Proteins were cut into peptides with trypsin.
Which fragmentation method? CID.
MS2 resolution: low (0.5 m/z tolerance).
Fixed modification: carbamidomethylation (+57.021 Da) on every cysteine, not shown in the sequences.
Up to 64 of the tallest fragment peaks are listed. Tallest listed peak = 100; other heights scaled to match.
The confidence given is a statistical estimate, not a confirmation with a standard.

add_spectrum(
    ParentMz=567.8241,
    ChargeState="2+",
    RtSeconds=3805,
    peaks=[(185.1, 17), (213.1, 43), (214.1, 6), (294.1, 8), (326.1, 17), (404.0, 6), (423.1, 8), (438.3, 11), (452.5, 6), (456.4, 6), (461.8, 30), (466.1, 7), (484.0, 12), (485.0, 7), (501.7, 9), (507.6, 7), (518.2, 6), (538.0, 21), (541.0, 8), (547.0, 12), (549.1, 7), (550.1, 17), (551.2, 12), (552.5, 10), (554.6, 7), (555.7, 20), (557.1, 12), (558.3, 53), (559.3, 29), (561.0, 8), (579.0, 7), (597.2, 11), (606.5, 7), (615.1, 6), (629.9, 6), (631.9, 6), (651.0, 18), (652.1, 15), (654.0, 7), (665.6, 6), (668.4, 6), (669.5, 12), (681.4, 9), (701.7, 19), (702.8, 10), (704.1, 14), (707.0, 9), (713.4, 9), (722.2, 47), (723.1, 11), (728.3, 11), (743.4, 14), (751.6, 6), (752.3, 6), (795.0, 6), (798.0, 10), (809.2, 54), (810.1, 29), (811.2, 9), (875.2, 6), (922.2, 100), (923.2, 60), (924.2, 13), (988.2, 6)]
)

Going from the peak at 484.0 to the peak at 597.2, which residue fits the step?
The distance between the peaks is 113.2, which fits the residue mass of leucine or isoleucine (L/I), 113.1.

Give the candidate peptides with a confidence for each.
* VLLSALDEFK (0.99)

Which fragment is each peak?
185.1 [a2], 213.1 [b2], 294.1 [y2], 326.1 [b3], 423.1 [y3], 461.8 [y8 2+], 466.1 [b5-H2O], 484.0 [b5], 518.2 [y9 2+], 538.0 [y4], 558.3 [precursor-H2O 2+], 579.0 [b6-H2O], 597.2 [b6], 651.0 [y5], 704.1 [y6-H2O], 722.2 [y6], 723.1 [y6 iso1], 809.2 [y7], 810.1 [y7 iso1], 922.2 [y8], 923.2 [y8 iso1], 988.2 [b9]

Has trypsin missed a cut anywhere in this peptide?
No.

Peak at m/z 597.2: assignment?
The peak at m/z 597.2 comes from b6, that is, the first 6 residues (VLLSAL), charge 1+.

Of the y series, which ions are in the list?
y2, y3, y4, y5, y6, y7, y8 and y9.

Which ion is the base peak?
That's y8 at m/z 922.2, in other words the last 8 residues (LSALDEFK), charge 1+.